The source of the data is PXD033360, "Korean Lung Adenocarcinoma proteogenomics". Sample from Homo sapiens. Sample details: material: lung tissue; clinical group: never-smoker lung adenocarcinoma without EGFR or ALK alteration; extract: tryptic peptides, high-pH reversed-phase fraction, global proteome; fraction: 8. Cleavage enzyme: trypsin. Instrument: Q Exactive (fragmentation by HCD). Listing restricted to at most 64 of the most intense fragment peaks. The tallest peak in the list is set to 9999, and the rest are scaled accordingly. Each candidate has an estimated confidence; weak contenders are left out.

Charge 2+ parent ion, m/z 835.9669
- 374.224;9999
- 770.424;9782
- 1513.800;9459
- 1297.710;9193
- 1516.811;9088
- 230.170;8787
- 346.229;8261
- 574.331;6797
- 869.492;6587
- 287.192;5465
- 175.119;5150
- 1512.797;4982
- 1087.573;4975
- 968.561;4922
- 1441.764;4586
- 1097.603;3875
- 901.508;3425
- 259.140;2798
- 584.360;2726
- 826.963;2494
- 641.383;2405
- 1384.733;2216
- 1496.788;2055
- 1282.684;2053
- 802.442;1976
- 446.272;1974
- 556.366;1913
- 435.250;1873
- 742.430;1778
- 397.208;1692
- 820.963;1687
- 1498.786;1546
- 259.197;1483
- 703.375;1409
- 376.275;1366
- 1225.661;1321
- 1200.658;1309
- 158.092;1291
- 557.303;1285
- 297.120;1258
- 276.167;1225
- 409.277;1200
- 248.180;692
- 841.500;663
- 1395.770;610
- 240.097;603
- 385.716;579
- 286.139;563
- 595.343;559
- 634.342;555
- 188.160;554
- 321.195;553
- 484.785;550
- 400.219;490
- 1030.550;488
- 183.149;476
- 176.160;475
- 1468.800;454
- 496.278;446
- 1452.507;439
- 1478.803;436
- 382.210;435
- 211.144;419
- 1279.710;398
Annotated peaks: 158.09 = y1-NH3; 175.12 = y1; 183.15 = int PL-CO; 211.14 = int PL; 230.17 = tag ion; 259.14 = y2-NH3; 259.20 = a1; 276.17 = y2; 286.14 = int GEV; 287.19 = b1; 346.23 = a2; 374.22 = b2; 397.21 = int PLGE; 400.22 = int QGIT; 446.27 = y4; 496.28 = int PLGEV; 556.37 = a4; 557.30 = y5-NH3; 574.33 = y5; 584.36 = b4; 595.34 = int PLGEVV; 641.38 = b5; 703.38 = y6; 742.43 = a6; 770.42 = b6; 802.44 = y7; 826.96 = prec-H2O^2; 841.50 = a7; 869.49 = b7; 901.51 = y8; 968.56 = b8; 1030.55 = y9; 1087.57 = y10; 1097.60 = b9; 1200.66 = y11; 1225.66 = b10; 1279.71 = y12-H2O; 1282.68 = b11; 1297.71 = y12; 1384.73 = y13; 1395.77 = b12; 1478.80 = b13-H2O
First choice: [TMT6plex]-GSPLGEVVEQGITR
Estimated confidence: confident
Runners-up: n/a
PTMs: a TMT 6/10/11-plex tag on the N-terminus | Calculated mass: 1669.9202 Da | Precursor error: -0.6 ppm | Explained intensity: 74% | Backbone bonds with an ion: 13 of 13 | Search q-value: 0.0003 | Taxon: Homo sapiens | Residues whose order the peaks leave open: none